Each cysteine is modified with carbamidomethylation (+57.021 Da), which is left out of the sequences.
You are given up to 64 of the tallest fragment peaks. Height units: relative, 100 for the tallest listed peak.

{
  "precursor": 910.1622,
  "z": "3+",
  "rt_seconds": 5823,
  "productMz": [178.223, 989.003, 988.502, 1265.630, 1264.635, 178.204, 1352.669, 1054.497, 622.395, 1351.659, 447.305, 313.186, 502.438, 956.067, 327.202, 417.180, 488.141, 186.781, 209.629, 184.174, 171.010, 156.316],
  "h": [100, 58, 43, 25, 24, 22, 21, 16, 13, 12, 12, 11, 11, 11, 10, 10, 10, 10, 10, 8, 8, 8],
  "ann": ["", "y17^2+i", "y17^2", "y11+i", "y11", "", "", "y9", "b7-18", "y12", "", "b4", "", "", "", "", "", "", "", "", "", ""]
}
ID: AVAALLTIPEVGK(gg)SPIMADFSSQIR
Reliability: 60%
Other candidates: n/a
Observed mass: 2727.465 Da

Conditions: The material is from Homo sapiens. Digestion: trypsin. Recorded with HCD fragmentation (instrument: Orbitrap Fusion Lumos).